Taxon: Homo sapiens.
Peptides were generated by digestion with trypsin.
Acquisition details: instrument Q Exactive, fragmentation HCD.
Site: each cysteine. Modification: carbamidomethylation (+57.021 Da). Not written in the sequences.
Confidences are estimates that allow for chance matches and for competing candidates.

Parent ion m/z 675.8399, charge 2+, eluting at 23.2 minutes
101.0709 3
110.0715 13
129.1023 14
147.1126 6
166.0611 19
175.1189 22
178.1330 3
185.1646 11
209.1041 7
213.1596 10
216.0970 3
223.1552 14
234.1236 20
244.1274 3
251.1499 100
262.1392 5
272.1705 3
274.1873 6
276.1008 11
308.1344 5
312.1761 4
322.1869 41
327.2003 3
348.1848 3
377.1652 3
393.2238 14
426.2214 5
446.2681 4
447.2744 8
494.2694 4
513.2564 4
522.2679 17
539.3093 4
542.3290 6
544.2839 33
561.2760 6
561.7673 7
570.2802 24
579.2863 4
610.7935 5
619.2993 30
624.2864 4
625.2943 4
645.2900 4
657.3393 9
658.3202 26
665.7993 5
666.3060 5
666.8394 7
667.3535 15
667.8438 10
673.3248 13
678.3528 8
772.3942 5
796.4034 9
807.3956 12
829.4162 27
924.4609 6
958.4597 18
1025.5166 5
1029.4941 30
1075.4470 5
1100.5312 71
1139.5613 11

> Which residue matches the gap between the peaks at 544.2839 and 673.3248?
The peaks are 129.0409 apart, matching glutamate (E) with residue mass 129.0426.

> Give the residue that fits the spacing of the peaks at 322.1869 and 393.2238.
The difference is 71.0369, which corresponds to alanine (A), residue mass 71.0371.

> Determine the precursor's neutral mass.
The value is 1349.665 Da, the product of (m/z − 1.00728) and 2.

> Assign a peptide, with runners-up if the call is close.
1) LHAAEGVEPGSQR (near certain)

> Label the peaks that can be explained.
m/z 101.0709: immonium Q
m/z 110.0715: immonium H
m/z 175.1189: y1
m/z 209.1041: int(HA)
m/z 216.0970: int(SQ)
m/z 223.1552: a2
m/z 251.1499: b2
m/z 322.1869: b3
m/z 393.2238: b4
m/z 494.2694: a5
m/z 522.2679: b5
m/z 544.2839: y5
m/z 561.2760: b6-H2O
m/z 579.2863: b6
m/z 619.2993: y12^2+
m/z 666.8394: precursor-H2O^2+
m/z 673.3248: y6
m/z 678.3528: b7
m/z 772.3942: y7
m/z 807.3956: b8
m/z 829.4162: y8
m/z 958.4597: y9
m/z 1029.4941: y10
m/z 1100.5312: y11